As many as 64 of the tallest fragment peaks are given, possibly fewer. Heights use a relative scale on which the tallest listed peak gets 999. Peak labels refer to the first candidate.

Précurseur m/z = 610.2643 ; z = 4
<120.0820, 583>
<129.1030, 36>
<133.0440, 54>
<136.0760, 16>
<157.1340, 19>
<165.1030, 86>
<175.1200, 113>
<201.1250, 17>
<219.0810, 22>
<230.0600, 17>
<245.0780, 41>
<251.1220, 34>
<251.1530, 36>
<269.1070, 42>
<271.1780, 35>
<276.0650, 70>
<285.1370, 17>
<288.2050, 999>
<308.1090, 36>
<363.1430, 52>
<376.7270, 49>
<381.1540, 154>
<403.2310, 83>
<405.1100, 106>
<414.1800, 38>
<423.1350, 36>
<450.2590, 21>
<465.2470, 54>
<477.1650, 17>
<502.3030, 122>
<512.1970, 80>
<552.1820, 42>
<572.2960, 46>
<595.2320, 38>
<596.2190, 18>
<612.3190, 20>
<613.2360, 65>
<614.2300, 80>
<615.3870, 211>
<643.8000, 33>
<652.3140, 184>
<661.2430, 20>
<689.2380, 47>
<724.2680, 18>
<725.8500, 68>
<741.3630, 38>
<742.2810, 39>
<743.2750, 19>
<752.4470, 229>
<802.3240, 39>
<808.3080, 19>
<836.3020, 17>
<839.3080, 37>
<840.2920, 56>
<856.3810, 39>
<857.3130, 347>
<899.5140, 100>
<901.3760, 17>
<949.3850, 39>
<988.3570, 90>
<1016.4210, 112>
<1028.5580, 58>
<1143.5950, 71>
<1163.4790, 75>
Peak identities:
ion	m/z
Imm-F	120.0820
Imm-C(cam)	133.0440
y1	175.1200
int. ED	245.0780
int. HL	251.1530
int. HM	269.1070
y2-17	271.1780
int. C[Carbamidomethyl]D	276.0650
int. FH	285.1370
y2	288.2050
int. FC[Carbamidomethyl]	308.1090
b3-18	363.1430
y6^2	376.7270
b3	381.1540
y3	403.2310
int. C[Carbamidomethyl]DE	405.1100
int. EFH	414.1800
int. FC[Carbamidomethyl]D	423.1350
y7^2	450.2590
int. HLVD	465.2470
int. MTED	477.1650
y4	502.3030
b4	512.1970
int. FC[Carbamidomethyl]DE	552.1820
y9^2	572.2960
b5-18	595.2320
b5-17	596.2190
b5	613.2360
y5	615.3870
y10-17^2	643.8000
y10^2	652.3140
b6-18	724.2680
y11^2	725.8500
b6	742.2810
y6	752.4470
b7-18	839.3080
b7-17	840.2920
b7	857.3130
y7	899.5140
b8	988.3570
y8	1028.5580
y9	1143.5950
ID: NEHMTEDMFC[Carbamidomethyl]DEFHLVDLR
Confidence: 99%
Modified residues: carbamidomethylation on C10
Formula: C103H152N28O35S3
Matched intensity: 85%
Cleavages seen: 16 of 18
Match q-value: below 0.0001
From protein: GDP-mannose 3,5-epimerase (At5g28840, Q93VR3)
Location: 62-80
Taxon: Arabidopsis thaliana
Order not fixed by the main ion series: N1-H3

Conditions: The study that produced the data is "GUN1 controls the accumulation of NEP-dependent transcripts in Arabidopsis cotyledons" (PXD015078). Sample species: Arabidopsis thaliana. Recorded for this sample: strain: Col-0; genotype: wild type; material: seedlings (cotyledons); treatment: lincomycin; time: 6 days after sowing; extract: soluble protein fraction. Protein cleavage by trypsin. Acquired on Q Exactive.